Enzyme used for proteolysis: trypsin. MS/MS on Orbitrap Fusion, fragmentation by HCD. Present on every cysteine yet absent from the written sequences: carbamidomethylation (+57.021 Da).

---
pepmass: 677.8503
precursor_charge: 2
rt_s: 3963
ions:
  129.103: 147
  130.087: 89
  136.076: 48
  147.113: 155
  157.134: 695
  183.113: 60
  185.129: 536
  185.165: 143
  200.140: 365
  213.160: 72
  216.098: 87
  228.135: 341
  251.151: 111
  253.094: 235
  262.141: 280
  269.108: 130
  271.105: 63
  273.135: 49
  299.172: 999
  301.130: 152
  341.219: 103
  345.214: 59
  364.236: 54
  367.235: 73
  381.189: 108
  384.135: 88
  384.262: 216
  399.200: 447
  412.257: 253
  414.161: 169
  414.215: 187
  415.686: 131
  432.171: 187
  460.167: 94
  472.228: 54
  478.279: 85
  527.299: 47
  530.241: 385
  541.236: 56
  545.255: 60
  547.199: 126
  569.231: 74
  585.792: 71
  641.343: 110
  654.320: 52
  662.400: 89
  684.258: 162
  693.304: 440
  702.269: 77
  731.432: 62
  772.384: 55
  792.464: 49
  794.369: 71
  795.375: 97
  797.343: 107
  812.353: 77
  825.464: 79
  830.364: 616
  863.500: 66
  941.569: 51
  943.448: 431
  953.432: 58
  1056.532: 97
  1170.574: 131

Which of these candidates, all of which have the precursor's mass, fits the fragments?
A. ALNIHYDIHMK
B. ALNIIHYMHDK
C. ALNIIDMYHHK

Best fit: B

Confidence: very high
Labelled peaks: b3 at 299.172; a2 at 157.134; y6 at 830.364; b2 at 185.129; y3 at 399.200; y5 at 693.304; y7 at 943.448; y4 at 530.241; int(LN-CO) at 200.140; int(LN) at 228.135; y2 at 262.141; b4 at 412.257; int(HD) at 253.094; a4 at 384.262; int(HYM) at 432.171; int(IHY) at 414.215; y1 at 147.113; int(HY) at 301.130; y1-H2O at 129.103; y6²⁺ at 415.686; y9 at 1170.574; int(MH) at 269.108; int(YMHD) at 547.199; int(IH) at 251.151; y3-H2O at 381.189; int(LNI) at 341.219; y8 at 1056.532; y1-NH3 at 130.087; b6 at 662.400; int(MHD) at 384.135; int(NIIH) at 478.279; b7 at 825.464; y6-H2O at 812.353; int(HYMH) at 569.231; y9²⁺ at 585.792; int(IHYM) at 545.255; int(IIH) at 364.236; y7²⁺ at 472.228; int(HY-CO) at 273.135; imm. Y at 136.076; int(IIHY) at 527.299